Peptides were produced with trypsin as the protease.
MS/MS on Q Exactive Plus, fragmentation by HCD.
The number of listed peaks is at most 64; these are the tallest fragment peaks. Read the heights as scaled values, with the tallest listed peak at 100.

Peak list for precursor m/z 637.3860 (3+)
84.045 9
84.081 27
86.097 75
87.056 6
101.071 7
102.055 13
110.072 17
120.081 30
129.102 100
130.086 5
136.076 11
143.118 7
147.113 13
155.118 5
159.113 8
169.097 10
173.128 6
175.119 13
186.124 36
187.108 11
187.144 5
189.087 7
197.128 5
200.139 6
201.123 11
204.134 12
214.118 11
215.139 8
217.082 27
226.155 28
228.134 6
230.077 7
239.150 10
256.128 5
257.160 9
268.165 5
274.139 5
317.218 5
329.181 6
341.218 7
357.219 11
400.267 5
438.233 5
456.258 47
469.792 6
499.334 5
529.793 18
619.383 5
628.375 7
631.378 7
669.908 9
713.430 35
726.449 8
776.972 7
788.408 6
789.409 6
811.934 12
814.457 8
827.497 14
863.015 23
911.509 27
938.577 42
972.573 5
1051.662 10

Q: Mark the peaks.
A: 86.097 imm(L/I), 938.577 y9, 186.124 b2, 713.430 y7, 120.081 b3-H2O 2+, 84.081 imm(K-NH3), 863.015 y17 2+, 827.497 y16 2+, 175.119 y1, 357.219 y7 2+, 169.097 b2-NH3, 1051.662 y10, 239.150 b3-H2O, 669.908 y13 2+, 257.160 b3, 726.449 y14 2+, 776.972 y15 2+, 631.378 prec-H2O 3+, 469.792 y9 2+, 274.139 internal ATT, 256.128 internal ATT-H2O, 619.383 y12 2+, 972.573 b10

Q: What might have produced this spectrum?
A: GKATTITSVLPKPALVASR
ID confidence: confident

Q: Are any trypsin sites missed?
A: 1, C-terminal to K2.

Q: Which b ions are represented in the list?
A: b2, b3 and b10.